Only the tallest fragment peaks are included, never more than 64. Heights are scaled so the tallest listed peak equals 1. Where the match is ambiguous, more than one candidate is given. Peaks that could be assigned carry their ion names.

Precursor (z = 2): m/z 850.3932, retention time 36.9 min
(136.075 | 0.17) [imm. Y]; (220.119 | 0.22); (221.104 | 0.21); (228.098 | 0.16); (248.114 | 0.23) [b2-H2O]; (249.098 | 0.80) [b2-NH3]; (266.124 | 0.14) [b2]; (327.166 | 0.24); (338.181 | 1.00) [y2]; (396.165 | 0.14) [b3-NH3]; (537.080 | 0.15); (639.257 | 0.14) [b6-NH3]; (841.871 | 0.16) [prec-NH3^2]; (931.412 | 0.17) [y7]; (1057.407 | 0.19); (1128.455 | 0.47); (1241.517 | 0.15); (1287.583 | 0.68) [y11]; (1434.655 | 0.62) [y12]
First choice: QHFGGEIYSLDDYR, probability 90%
PTMs: none
Theoretical neutral mass: 1698.7638 Da
Precursor mass error: +4.7 ppm
Bond coverage: 4 of 13
Observed mass: 1698.772 Da
Stretches of unproven order: Q1-H2, G4-I7, Y8-D12, Y13-R14

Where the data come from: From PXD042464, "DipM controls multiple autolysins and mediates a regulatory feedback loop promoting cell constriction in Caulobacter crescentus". The specimen is from Caulobacter vibrioides. Experimental condition: strain: NA1000 derivative; material: cells; extract: anti-FLAG co-immunoprecipitation after formaldehyde crosslinking. The digesting enzyme was trypsin. Precursors were fragmented using HCD; instrument: Q Exactive Plus.